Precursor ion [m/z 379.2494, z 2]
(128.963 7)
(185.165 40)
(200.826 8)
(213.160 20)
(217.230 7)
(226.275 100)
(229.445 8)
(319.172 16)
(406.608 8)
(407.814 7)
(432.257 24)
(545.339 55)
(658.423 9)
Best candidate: VLLLGSR
Confidence: 0.99
Theoretical neutral mass: 756.4858 Da
Precursor mass error: -2.0 ppm
Share of listed intensity explained: 53%
Protein match: Large ribosomal subunit protein bL21m (CHLRE_09g388550v5, A0A2K3DDN8)
Precursor neutral mass: 756.484 Da
Order not shown by the fragments: G5-R7
Ion assignments: y5 = 545.339; a2 = 185.165; y4 = 432.257; b2 = 213.160; y3 = 319.172; y6 = 658.423

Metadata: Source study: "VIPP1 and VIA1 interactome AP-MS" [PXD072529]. The study's record names Synechocystis sp. PCC 6803 and Chlamydomonas reinhardtii. The sample: extract: co-immunoprecipitation eluate, in-gel trypsin digest. Proteins were subjected to digestion with trypsin. Acquired with HCD fragmentation.